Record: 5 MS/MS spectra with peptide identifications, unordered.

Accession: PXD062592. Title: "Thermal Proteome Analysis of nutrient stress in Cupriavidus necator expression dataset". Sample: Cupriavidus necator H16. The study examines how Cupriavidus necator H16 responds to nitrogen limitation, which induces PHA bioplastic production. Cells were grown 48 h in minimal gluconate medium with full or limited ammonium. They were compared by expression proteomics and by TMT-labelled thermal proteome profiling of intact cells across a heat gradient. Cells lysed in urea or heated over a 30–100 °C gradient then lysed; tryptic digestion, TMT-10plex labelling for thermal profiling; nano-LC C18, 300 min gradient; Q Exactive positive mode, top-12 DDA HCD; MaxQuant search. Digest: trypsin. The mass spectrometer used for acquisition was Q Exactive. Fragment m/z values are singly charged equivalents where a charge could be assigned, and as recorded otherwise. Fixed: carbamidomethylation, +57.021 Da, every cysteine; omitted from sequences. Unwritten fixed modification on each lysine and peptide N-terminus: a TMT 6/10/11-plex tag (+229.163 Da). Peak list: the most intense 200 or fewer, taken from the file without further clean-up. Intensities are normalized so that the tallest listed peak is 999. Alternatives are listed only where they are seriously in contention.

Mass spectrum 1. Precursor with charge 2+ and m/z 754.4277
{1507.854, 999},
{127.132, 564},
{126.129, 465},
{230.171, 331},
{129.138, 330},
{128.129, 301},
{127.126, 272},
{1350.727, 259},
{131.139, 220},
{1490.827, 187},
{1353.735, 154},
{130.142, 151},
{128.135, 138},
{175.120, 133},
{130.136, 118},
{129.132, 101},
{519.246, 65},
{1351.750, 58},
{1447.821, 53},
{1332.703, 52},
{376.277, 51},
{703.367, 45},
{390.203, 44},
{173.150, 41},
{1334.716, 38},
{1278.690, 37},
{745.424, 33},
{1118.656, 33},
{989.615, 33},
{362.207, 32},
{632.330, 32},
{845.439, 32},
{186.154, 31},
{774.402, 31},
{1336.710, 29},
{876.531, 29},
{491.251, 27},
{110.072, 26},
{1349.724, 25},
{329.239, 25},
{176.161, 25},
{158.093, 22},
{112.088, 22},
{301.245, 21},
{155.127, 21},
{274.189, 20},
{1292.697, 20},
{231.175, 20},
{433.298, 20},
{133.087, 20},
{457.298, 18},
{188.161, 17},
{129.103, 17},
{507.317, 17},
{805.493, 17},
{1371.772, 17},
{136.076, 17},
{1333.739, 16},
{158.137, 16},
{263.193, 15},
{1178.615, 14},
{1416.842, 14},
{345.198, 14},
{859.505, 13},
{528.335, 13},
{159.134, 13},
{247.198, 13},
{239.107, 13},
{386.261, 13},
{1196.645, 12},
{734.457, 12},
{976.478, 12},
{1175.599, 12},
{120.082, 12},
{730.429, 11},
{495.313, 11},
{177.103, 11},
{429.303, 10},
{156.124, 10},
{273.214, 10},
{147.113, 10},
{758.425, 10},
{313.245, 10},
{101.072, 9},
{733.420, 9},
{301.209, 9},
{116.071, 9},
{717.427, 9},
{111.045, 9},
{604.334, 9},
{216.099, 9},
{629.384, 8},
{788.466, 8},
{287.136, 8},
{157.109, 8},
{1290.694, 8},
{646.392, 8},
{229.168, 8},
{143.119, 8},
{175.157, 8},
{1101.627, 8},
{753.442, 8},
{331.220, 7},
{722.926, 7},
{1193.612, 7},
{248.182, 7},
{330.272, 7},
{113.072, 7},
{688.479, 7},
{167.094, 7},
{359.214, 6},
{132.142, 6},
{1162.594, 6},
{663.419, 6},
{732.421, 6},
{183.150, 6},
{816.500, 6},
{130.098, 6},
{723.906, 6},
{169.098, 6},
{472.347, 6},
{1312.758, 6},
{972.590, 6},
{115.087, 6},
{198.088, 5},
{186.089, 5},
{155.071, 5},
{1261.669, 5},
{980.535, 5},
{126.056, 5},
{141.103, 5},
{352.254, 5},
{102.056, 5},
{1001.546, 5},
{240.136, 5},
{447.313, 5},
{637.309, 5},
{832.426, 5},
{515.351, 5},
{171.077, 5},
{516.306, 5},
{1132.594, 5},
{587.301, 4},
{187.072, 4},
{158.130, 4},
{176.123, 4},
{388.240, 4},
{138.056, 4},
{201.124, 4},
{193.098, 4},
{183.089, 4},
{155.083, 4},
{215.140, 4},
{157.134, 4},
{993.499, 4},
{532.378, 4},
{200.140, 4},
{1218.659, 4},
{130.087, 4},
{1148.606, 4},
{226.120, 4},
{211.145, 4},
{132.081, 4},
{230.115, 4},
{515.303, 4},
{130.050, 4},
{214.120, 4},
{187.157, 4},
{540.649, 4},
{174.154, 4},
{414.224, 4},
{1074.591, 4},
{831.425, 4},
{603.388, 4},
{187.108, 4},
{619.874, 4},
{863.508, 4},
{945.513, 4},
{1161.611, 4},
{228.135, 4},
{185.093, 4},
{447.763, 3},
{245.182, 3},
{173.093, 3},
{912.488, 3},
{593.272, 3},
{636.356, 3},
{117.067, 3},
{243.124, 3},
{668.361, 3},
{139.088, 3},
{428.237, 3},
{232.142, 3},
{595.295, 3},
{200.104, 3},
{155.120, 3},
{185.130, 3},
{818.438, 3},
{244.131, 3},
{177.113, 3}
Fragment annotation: 102.06 [Imm-E], 112.09 [Imm-R-NH3], 126.13 [reporter], 127.13 [reporter], 127.13 [reporter], 128.13 [reporter], 128.14 [reporter], 129.13 [reporter], 129.14 [reporter], 130.14 [reporter], 130.14 [reporter], 131.14 [reporter], 132.14 [reporter 13C], 157.11 [y1-H2O+], 158.09 [y1-NH3+], 175.12 [y1+], 176.12 [y1+ 13C], 230.17 [cleaved tag], 231.18 [cleaved tag 13C], 359.21 [y4-NH3++], 362.21 [a1+], 390.20 [b1+], 491.25 [a2+], 495.31 [y7++], 515.35 [y2-NH3+], 519.25 [b2+], 532.38 [y2+], 604.33 [a3+], 632.33 [b3+], 646.39 [y3-NH3+], 663.42 [y3+], 703.37 [b4+], 717.43 [y4-NH3+], 734.46 [y4+], 745.42 [prec-H2O++], 774.40 [b5+], 788.47 [y5-NH3+], 805.49 [y5+], 845.44 [b6+], 859.51 [y6-NH3+], 876.53 [y6+], 972.59 [y7-NH3+], 976.48 [b7+], 989.62 [y7+], 1101.63 [y8-NH3+], 1118.66 [y8+], 1333.74 [b8+], 1507.85 [prec+]
Interpretation: CELAAAMKR
Chance of being right: 99%
Not ruled out: nothing close
Modified residues: only the fixed ones | Monoisotopic mass: 1506.8416 Da | Explained intensity: 70% | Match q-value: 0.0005 | Stretches of unproven order: none

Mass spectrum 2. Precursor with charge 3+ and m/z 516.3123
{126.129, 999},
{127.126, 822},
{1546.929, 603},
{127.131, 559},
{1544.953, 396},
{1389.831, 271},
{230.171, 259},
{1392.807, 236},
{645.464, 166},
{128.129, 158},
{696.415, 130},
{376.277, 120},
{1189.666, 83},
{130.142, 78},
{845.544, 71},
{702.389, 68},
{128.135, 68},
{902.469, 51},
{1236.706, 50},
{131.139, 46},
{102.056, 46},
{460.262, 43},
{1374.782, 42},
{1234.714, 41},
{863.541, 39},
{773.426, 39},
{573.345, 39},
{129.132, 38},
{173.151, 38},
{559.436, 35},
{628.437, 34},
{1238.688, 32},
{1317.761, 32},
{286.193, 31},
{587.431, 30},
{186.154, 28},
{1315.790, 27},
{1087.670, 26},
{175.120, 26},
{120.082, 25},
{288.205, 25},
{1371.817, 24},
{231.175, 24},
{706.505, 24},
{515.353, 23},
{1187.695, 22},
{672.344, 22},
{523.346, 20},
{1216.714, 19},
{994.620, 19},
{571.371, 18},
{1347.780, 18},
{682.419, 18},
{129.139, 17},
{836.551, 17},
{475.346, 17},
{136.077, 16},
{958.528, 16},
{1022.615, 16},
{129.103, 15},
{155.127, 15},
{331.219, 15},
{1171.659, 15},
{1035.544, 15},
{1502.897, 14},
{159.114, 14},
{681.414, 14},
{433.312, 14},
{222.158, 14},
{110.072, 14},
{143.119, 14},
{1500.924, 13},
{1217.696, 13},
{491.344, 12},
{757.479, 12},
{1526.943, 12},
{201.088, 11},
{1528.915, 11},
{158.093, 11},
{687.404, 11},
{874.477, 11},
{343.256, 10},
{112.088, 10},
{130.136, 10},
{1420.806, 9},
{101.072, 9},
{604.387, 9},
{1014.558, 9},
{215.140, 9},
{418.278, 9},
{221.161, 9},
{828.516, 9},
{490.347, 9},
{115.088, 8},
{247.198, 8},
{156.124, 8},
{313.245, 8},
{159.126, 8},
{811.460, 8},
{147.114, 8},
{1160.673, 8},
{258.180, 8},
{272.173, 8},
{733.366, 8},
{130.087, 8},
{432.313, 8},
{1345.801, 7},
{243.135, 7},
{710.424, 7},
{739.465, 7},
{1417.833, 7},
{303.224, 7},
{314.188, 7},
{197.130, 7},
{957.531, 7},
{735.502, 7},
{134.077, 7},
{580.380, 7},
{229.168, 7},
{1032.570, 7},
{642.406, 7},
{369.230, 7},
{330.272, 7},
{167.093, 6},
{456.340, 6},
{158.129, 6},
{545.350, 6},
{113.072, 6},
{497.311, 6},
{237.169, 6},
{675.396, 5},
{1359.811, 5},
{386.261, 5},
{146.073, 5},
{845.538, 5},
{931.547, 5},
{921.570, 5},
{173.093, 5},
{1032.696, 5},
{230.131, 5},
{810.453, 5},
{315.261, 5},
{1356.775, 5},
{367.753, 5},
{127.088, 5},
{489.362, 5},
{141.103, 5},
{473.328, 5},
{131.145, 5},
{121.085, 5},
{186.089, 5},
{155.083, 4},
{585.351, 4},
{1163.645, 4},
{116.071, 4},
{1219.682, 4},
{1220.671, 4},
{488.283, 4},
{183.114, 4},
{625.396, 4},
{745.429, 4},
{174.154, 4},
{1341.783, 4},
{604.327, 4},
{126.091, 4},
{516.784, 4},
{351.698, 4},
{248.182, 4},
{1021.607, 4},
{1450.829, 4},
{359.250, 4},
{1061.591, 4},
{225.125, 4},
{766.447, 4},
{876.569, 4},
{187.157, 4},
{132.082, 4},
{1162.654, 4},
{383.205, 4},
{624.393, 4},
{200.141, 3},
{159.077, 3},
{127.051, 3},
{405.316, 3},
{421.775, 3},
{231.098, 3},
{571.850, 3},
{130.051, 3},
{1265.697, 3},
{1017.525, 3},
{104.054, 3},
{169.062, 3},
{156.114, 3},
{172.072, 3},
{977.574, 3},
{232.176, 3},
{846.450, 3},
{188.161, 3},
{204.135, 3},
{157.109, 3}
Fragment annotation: 102.06 [Imm-E], 112.09 [Imm-R-NH3], 126.13 [reporter], 127.13 [reporter], 127.13 [reporter], 128.13 [reporter], 128.14 [reporter], 129.13 [reporter], 129.14 [reporter], 130.14 [reporter], 130.14 [reporter], 131.14 [reporter], 131.15 [reporter], 230.17 [cleaved tag], 231.18 [cleaved tag 13C], 232.18 [cleaved tag 13C2], 258.18 [y2-NH3++], 303.22 [a1+], 331.22 [b1+], 359.25 [y1-NH3+], 376.28 [y1+], 460.26 [b2+], 545.35 [a3+], 573.35 [b3+], 628.44 [y3-NH3+], 645.46 [y3+], 702.39 [b4+], 745.43 [a5+], 757.48 [y4-NH3+], 773.43 [b5+], 828.52 [y5-NH3+], 845.54 [y5+], 874.48 [a6+], 902.47 [b6+], 1087.67 [y7+], 1171.66 [b8+], 1216.71 [y8+], 1546.93 [prec+]
Interpretation: TELEAELRK
Chance of being right: 99%
Not ruled out: nothing close
Modified residues: only the fixed ones | Monoisotopic mass: 1545.9132 Da | Explained intensity: 62% | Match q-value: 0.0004 | Stretches of unproven order: L7-R8

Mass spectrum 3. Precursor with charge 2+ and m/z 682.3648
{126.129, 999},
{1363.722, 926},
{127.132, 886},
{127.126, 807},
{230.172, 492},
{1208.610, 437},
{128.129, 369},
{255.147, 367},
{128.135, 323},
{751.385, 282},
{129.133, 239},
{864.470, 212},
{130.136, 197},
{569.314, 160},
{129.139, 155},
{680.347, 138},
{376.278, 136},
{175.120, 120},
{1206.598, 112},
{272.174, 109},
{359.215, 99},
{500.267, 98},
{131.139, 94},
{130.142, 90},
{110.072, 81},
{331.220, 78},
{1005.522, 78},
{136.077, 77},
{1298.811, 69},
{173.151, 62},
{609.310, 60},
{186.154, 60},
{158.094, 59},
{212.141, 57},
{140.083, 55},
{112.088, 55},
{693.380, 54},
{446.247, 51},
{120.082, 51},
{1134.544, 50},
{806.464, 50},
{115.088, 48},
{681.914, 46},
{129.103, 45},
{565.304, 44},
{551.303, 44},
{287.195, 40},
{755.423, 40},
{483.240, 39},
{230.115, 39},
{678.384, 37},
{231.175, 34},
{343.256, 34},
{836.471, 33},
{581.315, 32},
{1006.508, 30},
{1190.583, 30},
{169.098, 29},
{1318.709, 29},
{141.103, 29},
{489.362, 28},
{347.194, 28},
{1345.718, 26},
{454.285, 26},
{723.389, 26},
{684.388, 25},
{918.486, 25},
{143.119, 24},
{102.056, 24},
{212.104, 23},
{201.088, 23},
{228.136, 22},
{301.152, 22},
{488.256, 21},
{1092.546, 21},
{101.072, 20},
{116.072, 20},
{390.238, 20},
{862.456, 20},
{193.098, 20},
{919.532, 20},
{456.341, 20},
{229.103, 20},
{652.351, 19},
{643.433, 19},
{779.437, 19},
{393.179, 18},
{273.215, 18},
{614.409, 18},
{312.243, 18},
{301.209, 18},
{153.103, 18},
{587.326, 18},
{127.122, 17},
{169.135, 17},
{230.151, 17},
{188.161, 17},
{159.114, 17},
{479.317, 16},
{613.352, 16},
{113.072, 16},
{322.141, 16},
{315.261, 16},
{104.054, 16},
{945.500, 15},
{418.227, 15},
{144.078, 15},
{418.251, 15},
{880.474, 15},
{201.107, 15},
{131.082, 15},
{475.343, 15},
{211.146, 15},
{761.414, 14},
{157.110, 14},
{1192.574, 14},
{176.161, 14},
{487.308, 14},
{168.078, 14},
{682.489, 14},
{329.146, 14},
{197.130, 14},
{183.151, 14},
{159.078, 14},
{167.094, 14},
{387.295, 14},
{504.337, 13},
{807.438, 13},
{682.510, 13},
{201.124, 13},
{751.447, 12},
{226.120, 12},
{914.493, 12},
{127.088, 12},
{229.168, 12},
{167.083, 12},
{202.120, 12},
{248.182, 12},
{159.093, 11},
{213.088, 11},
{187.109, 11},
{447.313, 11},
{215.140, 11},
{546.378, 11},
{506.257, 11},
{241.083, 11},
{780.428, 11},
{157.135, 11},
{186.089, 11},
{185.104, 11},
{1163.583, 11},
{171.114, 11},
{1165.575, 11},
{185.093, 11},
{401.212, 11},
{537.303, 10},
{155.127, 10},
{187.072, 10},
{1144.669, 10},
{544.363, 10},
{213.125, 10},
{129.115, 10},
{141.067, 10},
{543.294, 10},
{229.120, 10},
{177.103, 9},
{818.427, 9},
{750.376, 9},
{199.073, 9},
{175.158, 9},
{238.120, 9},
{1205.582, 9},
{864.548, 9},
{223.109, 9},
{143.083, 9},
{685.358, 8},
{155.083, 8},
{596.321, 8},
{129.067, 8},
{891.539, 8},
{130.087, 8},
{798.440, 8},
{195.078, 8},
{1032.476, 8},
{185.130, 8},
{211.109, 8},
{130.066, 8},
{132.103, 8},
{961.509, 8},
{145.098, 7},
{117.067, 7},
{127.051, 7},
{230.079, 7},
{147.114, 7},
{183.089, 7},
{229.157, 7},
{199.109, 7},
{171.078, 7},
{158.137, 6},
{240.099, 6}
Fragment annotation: 102.06 [Imm-E], 104.05 [Imm-M], 112.09 [Imm-R-NH3], 126.13 [reporter], 127.12 [reporter], 127.13 [reporter], 127.13 [reporter], 128.13 [reporter], 128.14 [reporter], 129.12 [Imm-R], 129.13 [reporter], 129.14 [reporter], 130.14 [reporter], 130.14 [reporter], 131.14 [reporter], 136.08 [Imm-Y], 157.11 [y1-H2O+], 158.09 [y1-NH3+], 175.12 [y1+], 230.17 [cleaved tag], 231.18 [cleaved tag 13C], 255.15 [y2-NH3+], 272.17 [y2+], 322.14 [internal SYA], 331.22 [a1+], 359.22 [b1+], 393.18 [internal SYAA], 418.25 [a2+], 446.25 [b2+], 483.24 [y4-NH3+], 500.27 [y4+], 581.32 [a3+], 596.32 [y5-NH3+], 609.31 [b3+], 613.35 [y5+], 652.35 [a4+], 680.35 [b4+], 684.39 [y6+], 723.39 [a5+], 751.39 [b5+], 755.42 [y7+], 836.47 [a6+], 864.47 [b6+], 918.49 [y8+], 1005.52 [y9+], 1363.72 [prec+]
Interpretation: ESYAALPMPR
Chance of being right: 99%
Not ruled out: nothing close
Modified residues: only the fixed ones | Monoisotopic mass: 1362.7169 Da | Explained intensity: 69% | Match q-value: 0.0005 | Stretches of unproven order: P7-M8

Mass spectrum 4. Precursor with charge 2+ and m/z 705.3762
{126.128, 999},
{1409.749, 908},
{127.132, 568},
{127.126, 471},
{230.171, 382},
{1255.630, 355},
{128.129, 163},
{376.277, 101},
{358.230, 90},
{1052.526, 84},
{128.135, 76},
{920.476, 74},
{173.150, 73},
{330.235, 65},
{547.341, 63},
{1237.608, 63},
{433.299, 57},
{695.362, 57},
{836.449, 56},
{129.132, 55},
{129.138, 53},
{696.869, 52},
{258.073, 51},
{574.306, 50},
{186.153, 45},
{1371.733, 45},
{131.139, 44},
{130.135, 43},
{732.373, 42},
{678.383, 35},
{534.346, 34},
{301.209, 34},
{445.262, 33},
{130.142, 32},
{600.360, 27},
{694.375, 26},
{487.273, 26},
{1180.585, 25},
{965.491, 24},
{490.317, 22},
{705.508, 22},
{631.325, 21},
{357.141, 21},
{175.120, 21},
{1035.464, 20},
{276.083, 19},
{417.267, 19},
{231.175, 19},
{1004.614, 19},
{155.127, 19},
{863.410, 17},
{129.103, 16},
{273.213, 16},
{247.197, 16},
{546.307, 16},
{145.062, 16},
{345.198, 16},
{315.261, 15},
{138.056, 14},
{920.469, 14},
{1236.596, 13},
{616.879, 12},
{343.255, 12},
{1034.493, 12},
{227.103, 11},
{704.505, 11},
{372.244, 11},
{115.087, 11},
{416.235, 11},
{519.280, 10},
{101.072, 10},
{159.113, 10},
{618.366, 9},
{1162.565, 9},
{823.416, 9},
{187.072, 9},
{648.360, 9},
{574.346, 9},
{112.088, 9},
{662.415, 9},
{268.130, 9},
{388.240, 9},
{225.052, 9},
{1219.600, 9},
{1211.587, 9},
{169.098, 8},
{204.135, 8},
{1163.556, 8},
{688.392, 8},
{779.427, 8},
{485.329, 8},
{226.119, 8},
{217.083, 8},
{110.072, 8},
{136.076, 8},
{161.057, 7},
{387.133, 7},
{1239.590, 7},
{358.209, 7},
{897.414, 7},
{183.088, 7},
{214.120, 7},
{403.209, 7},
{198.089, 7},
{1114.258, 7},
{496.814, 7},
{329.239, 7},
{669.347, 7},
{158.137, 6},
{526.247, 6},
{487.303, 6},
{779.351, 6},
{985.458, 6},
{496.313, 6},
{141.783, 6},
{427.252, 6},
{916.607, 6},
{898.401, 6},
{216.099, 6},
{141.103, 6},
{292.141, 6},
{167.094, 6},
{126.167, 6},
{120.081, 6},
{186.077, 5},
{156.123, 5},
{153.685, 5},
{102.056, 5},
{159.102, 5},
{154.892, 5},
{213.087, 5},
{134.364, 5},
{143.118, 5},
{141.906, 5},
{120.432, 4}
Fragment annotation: 101.07 [Imm-Q], 102.06 [Imm-E], 126.13 [reporter], 127.13 [reporter], 127.13 [reporter], 128.13 [reporter], 128.14 [reporter], 129.13 [reporter], 129.14 [reporter], 130.14 [reporter], 130.14 [reporter], 131.14 [reporter], 230.17 [cleaved tag], 231.18 [cleaved tag 13C], 330.24 [a1+], 358.23 [b1+], 376.28 [y1+], 417.27 [a2+], 427.25 [b2-H2O+], 445.26 [b2+], 490.32 [y2+], 546.31 [a3+], 547.34 [y3+], 574.31 [b3+], 631.33 [b4+], 678.38 [y4+], 696.87 [prec-NH3++], 732.37 [b5+], 779.43 [y5+], 836.45 [y6+], 863.41 [b6+], 965.49 [y7+], 1052.53 [y8+], 1409.75 [prec+]
Interpretation: QSEGTMGNK
Chance of being right: 99%
Not ruled out: nothing close
Modified residues: only the fixed ones | Monoisotopic mass: 1408.7386 Da | Explained intensity: 72% | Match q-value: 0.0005 | Stretches of unproven order: none

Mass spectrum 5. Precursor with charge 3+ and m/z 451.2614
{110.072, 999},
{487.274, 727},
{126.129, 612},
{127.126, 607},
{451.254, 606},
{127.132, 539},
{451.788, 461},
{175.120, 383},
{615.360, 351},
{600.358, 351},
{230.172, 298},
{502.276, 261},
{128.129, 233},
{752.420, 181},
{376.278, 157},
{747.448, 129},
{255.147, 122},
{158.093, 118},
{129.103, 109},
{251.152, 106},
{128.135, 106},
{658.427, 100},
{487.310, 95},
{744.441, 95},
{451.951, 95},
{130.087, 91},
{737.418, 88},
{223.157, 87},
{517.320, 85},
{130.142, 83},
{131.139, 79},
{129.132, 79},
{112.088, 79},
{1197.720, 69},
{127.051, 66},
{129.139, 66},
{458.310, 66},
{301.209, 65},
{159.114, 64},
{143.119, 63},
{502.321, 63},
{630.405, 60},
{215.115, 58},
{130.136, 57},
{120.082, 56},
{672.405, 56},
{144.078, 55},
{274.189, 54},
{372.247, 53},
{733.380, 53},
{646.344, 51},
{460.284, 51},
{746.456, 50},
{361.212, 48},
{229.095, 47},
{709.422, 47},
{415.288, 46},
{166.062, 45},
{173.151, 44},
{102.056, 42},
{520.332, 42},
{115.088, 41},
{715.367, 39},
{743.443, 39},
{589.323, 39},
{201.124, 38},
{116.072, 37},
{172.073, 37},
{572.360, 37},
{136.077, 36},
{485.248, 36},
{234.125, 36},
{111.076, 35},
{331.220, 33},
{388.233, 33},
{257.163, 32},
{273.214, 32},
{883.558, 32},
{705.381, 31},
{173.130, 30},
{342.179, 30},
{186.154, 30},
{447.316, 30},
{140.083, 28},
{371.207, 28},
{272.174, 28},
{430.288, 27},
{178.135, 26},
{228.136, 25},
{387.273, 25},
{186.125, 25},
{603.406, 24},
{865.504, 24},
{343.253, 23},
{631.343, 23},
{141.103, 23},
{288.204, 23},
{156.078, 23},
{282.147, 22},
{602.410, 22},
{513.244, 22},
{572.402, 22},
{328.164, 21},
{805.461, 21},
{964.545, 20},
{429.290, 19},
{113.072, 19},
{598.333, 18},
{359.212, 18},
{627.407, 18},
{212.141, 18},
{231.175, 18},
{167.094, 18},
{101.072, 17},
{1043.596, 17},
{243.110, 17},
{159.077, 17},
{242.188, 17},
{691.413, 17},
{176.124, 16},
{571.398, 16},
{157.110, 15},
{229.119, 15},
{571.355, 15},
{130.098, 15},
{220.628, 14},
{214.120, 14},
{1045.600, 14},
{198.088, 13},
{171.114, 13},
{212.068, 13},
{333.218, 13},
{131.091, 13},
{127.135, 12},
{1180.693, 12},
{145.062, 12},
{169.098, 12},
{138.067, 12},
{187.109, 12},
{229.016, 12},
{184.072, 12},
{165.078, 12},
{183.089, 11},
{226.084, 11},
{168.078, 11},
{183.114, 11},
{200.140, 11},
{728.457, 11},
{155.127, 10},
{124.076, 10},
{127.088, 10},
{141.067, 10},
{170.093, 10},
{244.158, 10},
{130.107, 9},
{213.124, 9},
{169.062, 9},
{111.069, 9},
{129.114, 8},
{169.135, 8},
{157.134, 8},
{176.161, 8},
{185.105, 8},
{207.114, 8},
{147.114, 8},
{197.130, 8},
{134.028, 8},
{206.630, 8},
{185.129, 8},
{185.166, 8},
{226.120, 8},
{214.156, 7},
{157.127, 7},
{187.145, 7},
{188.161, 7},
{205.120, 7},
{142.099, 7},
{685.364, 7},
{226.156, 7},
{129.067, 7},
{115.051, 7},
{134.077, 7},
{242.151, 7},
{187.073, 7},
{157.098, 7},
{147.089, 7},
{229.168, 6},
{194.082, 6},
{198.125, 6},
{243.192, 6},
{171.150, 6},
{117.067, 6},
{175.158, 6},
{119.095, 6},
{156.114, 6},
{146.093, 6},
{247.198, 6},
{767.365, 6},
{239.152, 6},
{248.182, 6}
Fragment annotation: 110.07 [Imm-H], 111.08 [Imm-H 13C], 112.09 [Imm-R-NH3], 126.13 [reporter], 127.13 [reporter], 127.13 [reporter], 127.14 [reporter], 128.13 [reporter], 128.14 [reporter], 129.11 [Imm-R], 129.13 [reporter], 129.14 [reporter], 130.14 [reporter], 130.14 [reporter], 131.14 [reporter], 157.11 [y1-H2O+], 158.09 [y1-NH3+], 159.08 [internal AD-CO], 175.12 [y1+], 176.12 [y1+ 13C], 186.13 [internal NV-CO], 187.07 [internal AD], 200.14 [internal IN-CO], 201.12 [internal DL-CO], 214.12 [internal NV], 223.16 [internal LH-CO], 228.14 [internal IN], 229.10 [internal NN], 229.12 [internal DL], 230.17 [cleaved tag], 231.18 [cleaved tag 13C], 251.15 [internal LH], 257.16 [y2-NH3+], 273.21 [a1+], 274.19 [y2+], 301.21 [b1+], 328.16 [internal NNV], 342.18 [internal INN], 371.21 [y3-NH3+], 372.25 [b2+], 388.23 [y3+], 485.25 [y4-NH3+], 487.27 [b3+], 502.28 [y4+], 572.36 [a4+], 598.33 [y5-NH3+], 600.36 [b4+], 615.36 [y5+], 709.42 [a5+], 737.42 [b5+], 752.42 [y6+], 865.50 [y7+], 964.55 [b7+]
Interpretation: AADLHINNVR
Chance of being right: 99%
Not ruled out: nothing close
Modified residues: only the fixed ones | Monoisotopic mass: 1350.7571 Da | Explained intensity: 59% | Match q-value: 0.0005 | Stretches of unproven order: none